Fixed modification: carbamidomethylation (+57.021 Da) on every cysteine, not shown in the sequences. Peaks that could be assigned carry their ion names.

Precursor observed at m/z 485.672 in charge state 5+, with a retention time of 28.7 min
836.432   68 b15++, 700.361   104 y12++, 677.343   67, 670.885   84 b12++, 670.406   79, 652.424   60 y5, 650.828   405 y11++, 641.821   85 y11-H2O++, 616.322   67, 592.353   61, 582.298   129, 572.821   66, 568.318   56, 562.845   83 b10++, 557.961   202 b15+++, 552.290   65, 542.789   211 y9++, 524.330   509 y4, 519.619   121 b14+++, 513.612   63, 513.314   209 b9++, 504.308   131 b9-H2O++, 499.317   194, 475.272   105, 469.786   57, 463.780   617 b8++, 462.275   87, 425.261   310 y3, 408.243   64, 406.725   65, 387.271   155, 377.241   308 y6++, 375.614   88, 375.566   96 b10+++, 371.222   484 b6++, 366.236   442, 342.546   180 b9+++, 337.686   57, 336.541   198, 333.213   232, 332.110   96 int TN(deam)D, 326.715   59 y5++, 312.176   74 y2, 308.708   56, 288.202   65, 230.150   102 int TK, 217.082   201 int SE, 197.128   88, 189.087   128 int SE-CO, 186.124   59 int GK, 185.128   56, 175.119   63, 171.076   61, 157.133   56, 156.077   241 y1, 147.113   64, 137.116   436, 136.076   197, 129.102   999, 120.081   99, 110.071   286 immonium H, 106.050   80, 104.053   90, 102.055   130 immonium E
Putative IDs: {"TRRIVDGKVVSETN(deam)DTKVLRH": 0.99}
Modifications: deamidation on N14 | Molecular formula: C102H178N34O34 | Calculated mass: 2423.3245 Da | Share of listed intensity explained: 54% | From protein: Keratin, type I cytoskeletal 18 (KRT18, P05783) | Observed mass: 2423.324 Da

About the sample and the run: The sample analysed here came from Homo sapiens. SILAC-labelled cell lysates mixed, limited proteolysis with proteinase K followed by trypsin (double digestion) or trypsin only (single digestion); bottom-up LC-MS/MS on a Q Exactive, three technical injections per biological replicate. The sample: strain: MCF-7; material: cell lysate; method: SILAC, Q Exactive; silac pair: MCF-7 vs MCF-7 control. Fragmentation: HCD.